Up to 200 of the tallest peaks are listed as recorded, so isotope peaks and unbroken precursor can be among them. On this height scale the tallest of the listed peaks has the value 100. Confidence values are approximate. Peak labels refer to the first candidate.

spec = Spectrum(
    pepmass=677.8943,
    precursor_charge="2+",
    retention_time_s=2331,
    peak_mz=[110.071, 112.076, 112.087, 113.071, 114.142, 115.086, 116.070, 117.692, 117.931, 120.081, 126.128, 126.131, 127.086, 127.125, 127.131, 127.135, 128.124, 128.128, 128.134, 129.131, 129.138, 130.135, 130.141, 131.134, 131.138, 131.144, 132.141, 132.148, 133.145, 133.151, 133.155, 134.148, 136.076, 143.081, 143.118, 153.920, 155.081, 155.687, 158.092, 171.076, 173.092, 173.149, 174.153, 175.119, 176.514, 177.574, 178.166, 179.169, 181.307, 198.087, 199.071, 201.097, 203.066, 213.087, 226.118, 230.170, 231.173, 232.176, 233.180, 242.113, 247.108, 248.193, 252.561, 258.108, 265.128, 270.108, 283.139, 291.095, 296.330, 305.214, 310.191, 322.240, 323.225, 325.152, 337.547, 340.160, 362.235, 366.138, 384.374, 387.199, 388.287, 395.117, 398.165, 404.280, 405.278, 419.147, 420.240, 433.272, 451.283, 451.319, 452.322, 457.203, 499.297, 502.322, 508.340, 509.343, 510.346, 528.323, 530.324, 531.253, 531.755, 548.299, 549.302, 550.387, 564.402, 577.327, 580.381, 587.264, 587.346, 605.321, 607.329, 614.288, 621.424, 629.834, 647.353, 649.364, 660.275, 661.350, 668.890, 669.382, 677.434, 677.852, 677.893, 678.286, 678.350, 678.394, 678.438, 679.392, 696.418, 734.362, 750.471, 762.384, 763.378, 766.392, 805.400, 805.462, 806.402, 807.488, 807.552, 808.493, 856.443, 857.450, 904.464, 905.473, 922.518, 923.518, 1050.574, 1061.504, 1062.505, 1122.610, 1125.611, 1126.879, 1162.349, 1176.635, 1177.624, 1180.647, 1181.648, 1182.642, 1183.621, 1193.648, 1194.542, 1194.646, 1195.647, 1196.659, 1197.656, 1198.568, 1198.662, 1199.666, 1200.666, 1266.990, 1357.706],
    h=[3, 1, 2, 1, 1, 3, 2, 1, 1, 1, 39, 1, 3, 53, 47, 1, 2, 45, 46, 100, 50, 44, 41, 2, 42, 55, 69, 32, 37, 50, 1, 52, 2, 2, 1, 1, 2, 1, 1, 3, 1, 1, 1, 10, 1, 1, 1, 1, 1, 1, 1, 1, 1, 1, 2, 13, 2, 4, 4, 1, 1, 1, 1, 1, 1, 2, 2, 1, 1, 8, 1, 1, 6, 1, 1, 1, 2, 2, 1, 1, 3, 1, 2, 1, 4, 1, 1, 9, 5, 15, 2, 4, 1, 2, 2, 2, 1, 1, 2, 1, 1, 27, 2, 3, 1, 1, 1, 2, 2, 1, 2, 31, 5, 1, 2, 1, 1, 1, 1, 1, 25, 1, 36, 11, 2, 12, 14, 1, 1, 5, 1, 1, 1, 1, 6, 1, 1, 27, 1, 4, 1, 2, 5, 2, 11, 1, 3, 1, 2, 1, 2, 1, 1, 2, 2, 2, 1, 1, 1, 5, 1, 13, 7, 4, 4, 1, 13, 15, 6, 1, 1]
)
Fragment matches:
126.13: reporter
126.13: reporter
127.13: reporter
127.13: reporter
127.14: reporter
128.12: reporter
128.13: reporter
128.13: reporter
129.13: reporter
129.14: reporter
130.14: reporter
130.14: reporter
131.13: reporter
131.14: reporter
131.14: reporter
132.14: reporter
132.15: reporter
133.15: reporter
133.15: reporter
133.16: reporter
134.15: reporter
258.11: GEA internal
305.21: tag ion
405.28: a1
433.27: b1
451.32: y1
452.32: y1 M+1
548.30: b2
549.30: b2 M+1
550.39: y2
577.33: a3
605.32: b3
621.42: y3
668.89: precursor-18^2+
669.38: precursor-17^2+
677.89: precursor^2+
678.39: precursor^2+ M+1
734.36: b4
750.47: y4
805.40: b5
806.40: b5 M+1
807.49: y5
808.49: y5 M+1
904.46: b6
905.47: b6 M+1
922.52: y6
923.52: y6 M+1
Candidate peptides:
- (tmtpro)-QN(deam)GEAVK(tmtpro) (confident)
Modified residues: a TMTpro tag on the N-terminus, deamidation on N2 and a TMTpro tag on K7
Elemental formula: C46[13C]14H101N11[15N]4O19
Monoisotopic mass: 1353.7749 Da
Matched intensity: 75%
Observed mass: 1353.774 Da

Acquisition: The sample comes from Homo sapiens. Proteins were cut into peptides with trypsin. Spectra were recorded on Orbitrap Exploris 480 using HCD fragmentation.